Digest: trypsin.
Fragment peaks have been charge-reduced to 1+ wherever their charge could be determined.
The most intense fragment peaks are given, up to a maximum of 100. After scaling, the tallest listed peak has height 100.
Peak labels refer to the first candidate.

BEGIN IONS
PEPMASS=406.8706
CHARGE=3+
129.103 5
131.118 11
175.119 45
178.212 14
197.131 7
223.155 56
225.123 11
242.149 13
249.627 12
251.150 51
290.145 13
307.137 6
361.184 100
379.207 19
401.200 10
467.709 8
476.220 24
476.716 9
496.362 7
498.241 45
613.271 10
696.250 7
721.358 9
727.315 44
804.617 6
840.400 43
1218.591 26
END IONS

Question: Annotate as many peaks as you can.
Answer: 175.12 [y1+], 290.15 [y2+], 361.18 [y3+], 498.24 [y4+], 249.63 [y4++], 613.27 [y5+], 307.14 [y5++], 727.32 [y6+], 840.40 [y7+], 251.15 [b2+], 379.21 [b3+], 721.36 [b6+], 476.22 [y8-NH3++], 223.16 [a2+], 401.20 [p-NH3+++], 1218.59 [p+], 242.15 [int LQ]

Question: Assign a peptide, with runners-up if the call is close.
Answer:
- HLQLNDHADR - secure, 99%

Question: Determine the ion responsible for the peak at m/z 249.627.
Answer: m/z 249.627 is labelled y4++, which refers to the last 4 residues (HADR), charge 2+.

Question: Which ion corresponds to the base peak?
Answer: At m/z 361.184: y3+, corresponding to the last 3 residues (ADR), charge 1+.

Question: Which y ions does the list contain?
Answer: y1, y2, y3, y4, y5, y6 and y7.

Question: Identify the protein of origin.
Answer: Isocitrate dehydrogenase [NAD] subunit, mitochondrial (LOC113493780, A0A7E5VHB9, Trichoplusia ni), residues 343 to 352.